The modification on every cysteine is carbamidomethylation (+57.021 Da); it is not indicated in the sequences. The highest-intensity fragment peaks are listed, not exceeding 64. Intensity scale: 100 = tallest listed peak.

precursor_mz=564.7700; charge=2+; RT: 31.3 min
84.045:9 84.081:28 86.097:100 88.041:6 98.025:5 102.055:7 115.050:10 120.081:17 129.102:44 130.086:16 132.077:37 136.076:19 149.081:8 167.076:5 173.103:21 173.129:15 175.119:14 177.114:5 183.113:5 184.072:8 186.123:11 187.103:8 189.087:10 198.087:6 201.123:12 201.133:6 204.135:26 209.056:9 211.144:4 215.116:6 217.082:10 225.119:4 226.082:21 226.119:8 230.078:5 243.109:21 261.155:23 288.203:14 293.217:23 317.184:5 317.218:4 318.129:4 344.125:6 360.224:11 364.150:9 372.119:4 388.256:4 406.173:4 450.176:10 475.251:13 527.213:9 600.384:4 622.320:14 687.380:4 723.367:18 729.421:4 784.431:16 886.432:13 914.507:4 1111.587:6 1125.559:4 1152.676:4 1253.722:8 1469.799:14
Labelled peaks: 84.045 imm Q-NH3 | 84.081 imm K-NH3 | 88.041 imm D | 120.081 imm F | 129.102 y1-H2O | 130.086 y1-NH3 | 136.076 imm Y | 215.116 a2 | 226.082 b2-NH3 | 243.109 b2 | 261.155 y2 | 360.224 y3 | 364.150 internal TFD | 406.173 b3 | 475.251 y4 | 527.213 internal YTFD | 622.320 y5 | 723.367 y6 | 886.432 y7
Candidates, best first:
  NQYTFDVNK [99%]
Modified residues: none
Precursor error: +0.6 ppm
Bonds covered: 6 of 8
From protein: Large ribosomal subunit protein uL23c (rpl23, Q6YXK5)
Order not fixed by the main ion series: N1-Q2, N8-K9

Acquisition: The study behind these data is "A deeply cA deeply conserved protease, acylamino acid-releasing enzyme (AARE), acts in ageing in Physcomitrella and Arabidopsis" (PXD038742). The study examines the role of acylamino acid-releasing enzymes (AARE), proteases acting on oxidized proteins, in plant ageing in the moss Physcomitrella and in Arabidopsis. Proteomics here covers immunoprecipitations of Citrine-tagged PpAARE isoforms from Physcomitrella protonema to identify the tagged protein and its interaction partners, including other AARE isoforms. The sample: organism: Physcomitrella patens. Digest: trypsin. Instrument for these spectra: Q Exactive.